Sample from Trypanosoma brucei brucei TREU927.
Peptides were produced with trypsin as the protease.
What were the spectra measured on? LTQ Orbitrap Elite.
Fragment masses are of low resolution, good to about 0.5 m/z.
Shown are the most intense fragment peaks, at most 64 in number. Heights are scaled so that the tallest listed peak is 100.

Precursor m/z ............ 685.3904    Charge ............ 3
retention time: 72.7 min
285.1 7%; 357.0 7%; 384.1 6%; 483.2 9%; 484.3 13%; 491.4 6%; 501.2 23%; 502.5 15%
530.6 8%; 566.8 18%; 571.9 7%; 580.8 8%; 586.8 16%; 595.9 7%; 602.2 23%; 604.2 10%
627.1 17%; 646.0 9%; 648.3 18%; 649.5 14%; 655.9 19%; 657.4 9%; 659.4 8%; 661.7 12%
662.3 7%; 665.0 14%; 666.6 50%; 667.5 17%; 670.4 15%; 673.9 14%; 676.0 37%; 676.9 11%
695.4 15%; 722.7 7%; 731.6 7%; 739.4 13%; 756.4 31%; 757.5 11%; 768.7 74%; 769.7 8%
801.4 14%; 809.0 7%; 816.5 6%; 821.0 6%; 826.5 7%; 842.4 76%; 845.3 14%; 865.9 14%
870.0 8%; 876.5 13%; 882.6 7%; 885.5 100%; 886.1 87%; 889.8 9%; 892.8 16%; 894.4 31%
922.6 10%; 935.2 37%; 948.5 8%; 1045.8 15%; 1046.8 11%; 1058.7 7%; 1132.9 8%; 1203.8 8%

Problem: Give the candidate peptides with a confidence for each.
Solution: ANVSFFGQASPLIALHILR, high, 99%

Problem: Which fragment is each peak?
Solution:
| m/z | ion |
|---|---|
| 285.1 | b3 |
| 384.1 | y3-NH3 |
| 501.2 | b5-H2O |
| 566.8 | y10++ |
| 648.3 | b6-H2O |
| 666.6 | y12++ |
| 695.4 | y13++ or a7 |
| 722.7 | y6 |
| 768.7 | y14++ |
| 842.4 | y15++ |
| 885.5 | y16++ |
| 922.6 | b9 |
| 935.2 | y17++ |
| 948.5 | y8 |
| 1045.8 | y9 |
| 1046.8 | y9 isotope |
| 1203.8 | y11 |

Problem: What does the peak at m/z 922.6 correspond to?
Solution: Ion: b9. m/z: 922.6. Corresponds to the first 9 residues (ANVSFFGQA), charge 1+.